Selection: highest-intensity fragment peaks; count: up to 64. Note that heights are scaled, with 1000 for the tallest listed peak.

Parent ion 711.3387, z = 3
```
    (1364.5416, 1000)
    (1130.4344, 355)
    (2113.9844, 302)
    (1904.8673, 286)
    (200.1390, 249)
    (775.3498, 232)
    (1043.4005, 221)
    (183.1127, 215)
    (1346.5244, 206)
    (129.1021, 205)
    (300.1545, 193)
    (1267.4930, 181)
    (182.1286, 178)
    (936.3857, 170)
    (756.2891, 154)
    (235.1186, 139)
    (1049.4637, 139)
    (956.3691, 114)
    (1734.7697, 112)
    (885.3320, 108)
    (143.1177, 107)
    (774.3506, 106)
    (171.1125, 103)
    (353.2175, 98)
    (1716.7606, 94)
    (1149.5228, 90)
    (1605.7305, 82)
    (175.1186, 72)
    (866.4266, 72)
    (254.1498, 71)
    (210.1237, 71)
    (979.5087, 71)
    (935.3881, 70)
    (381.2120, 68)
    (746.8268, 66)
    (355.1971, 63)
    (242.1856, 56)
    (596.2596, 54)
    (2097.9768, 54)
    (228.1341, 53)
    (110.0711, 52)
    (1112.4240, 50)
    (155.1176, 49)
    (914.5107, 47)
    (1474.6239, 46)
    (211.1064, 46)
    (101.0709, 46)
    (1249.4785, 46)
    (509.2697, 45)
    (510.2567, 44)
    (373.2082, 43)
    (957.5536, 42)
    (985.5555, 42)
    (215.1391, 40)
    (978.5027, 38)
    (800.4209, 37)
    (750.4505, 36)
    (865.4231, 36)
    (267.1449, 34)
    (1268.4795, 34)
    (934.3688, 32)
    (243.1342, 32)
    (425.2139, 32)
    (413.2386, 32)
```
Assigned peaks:
1364.54 y11+
1130.43 y9+
1904.87 y16+
200.14 a2+
1043.40 y8+
1346.52 y11-H2O+
300.15 GLE internal
1267.49 y10+
756.29 y5+
235.12 PH internal
956.37 y7+
1734.77 y14+
885.33 y6+
143.12 GL-CO internal
171.11 GL internal
1716.76 y14-H2O+
1605.73 y13+
175.12 y1+
210.12 b2-H2O+
381.21 b4-NH3+
746.83 y12++
242.19 LK internal
596.26 y4+
228.13 b2+
110.07 Imm-H
1112.42 y9-H2O+
1474.62 y12-H2O+
211.11 b2-NH3+
101.07 a1+
1249.48 y10-H2O+
509.27 b5-H2O+
510.26 b5-NH3+
215.14 LE-CO internal
750.45 b7-H2O+
267.14 b3-H2O+
243.13 LE internal
413.24 GLEL internal
Assignment: QVGLELKPHSSAEC(cam)NFC(cam)R (0.99)
Mods: carbamidomethylation on C14 and carbamidomethylation on C17; Molecular formula: C89H142N28O29S2; Monoisotopic mass: 2130.9939 Da; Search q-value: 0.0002; Residues whose order the peaks leave open: Q1-V2, G3-L4, N15-C17

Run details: The protease used was trypsin. Instrument used: Orbitrap Fusion Lumos.